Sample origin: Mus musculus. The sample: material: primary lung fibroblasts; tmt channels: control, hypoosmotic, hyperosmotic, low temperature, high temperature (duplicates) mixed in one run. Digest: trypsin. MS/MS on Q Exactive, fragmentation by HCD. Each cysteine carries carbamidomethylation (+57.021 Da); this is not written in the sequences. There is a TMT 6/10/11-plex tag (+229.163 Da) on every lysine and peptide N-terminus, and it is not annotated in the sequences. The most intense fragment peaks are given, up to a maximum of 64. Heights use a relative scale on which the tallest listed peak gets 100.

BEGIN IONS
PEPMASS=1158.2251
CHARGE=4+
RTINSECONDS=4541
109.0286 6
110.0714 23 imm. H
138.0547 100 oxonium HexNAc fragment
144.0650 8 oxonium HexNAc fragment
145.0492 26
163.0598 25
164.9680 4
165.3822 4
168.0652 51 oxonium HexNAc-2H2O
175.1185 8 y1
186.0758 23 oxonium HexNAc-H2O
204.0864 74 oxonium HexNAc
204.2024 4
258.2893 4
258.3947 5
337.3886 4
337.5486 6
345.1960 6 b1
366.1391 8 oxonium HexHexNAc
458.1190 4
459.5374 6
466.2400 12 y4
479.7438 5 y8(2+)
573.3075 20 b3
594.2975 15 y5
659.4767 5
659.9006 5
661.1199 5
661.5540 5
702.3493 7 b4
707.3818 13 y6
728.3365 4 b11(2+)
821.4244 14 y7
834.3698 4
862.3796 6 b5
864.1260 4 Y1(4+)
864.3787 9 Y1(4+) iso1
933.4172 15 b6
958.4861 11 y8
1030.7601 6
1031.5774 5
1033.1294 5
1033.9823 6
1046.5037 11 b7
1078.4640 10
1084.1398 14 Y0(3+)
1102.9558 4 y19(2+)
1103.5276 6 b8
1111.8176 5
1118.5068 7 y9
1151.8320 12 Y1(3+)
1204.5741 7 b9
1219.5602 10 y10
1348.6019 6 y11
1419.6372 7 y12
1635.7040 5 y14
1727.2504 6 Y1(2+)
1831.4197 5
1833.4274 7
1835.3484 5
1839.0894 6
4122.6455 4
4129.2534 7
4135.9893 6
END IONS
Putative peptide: DLDECALGTHN[+1378.4757]CSEAETCHNIQGSFR picked at isotope +1
Est. probability: 90%
Chemical formula: C180[13C]4H291N42[15N]O89S3
Calculated mass: 4627.8833 Da
Species: Mus musculus
Measured neutral mass: 4628.871 Da (M+1 peak)
Residues whose order the peaks leave open: L2-D3, H10-N11, S13-E14, G23-F25